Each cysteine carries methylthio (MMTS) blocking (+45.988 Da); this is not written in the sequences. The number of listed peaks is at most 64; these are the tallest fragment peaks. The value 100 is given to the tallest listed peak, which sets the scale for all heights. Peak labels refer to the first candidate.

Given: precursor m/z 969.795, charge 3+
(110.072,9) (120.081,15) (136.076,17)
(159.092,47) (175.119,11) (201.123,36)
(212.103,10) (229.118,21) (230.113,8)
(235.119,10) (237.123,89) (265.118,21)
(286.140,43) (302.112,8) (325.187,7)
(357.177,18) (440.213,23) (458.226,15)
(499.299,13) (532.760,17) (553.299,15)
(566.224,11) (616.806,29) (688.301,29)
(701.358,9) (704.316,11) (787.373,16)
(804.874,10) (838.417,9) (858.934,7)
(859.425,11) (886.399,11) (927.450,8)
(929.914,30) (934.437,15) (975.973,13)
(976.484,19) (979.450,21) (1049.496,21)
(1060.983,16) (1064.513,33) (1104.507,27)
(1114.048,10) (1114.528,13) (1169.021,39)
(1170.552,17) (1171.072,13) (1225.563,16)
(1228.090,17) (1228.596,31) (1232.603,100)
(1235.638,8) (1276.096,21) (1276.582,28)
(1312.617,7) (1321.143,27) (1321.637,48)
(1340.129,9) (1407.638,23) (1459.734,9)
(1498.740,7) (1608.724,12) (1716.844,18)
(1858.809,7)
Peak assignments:
m/z 175.119: y1 +R
m/z 499.299: y4 +NPL
m/z 701.358: y6 +SD
m/z 838.417: y7 +H
m/z 1064.513: y9 +PE
m/z 532.760: y9^2
m/z 1232.603: y11 +PA
m/z 616.806: y11^2
m/z 1459.734: y14 +GGL
m/z 1608.724: y15 +C
m/z 804.874: y15^2
m/z 886.399: y16^2 +Y
m/z 1858.809: y17 +S
m/z 929.914: y17^2
m/z 979.450: y18^2 +V
m/z 1060.983: y19^2 +Y
m/z 1104.507: y20^2 +S
m/z 1169.021: y21^2 +E
m/z 1225.563: y22^2 +I
m/z 229.118: b2 +DL
m/z 286.140: b3 +G
m/z 357.177: b4 +A
m/z 458.226: b5 +T
m/z 440.213: b5-H2O
m/z 553.299: b6-H2O
m/z 201.123: a2
m/z 212.103: internal-NP
m/z 230.113: internal-GAT
m/z 325.187: internal-NPL
m/z 566.224: internal-PEHSD
m/z 110.072: H immonium
m/z 136.076: Y immonium
Best match: DLGATIESYVSYCGGLPAPEHSDNPLR
P(correct): 90%
PTMs: only the fixed ones
Formula: C125H191N33O43S2
Share of listed intensity explained: 51%
Precursor neutral mass: 2906.363 Da
Order taken from the database: D1-L2, G14-L16, P17-A18, P19-E20, S22-D23, N24-L26

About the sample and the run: Sample origin: Rattus norvegicus. The study asks how a spontaneous nonsense mutation in the Tuft1 gene, found in the BXH6 recombinant inbred rat strain, affects glucose and lipid metabolism. Liver proteomes of four wild-type and four Tuft1 mutant BXH6 rats were compared by label-free DDA proteomics. Recorded for this sample: strain: BXH6 recombinant inbred; material: liver; genotype: wild type. The protease used was trypsin. Tandem mass spectra were obtained on Orbitrap Exploris 480 by means of HCD fragmentation.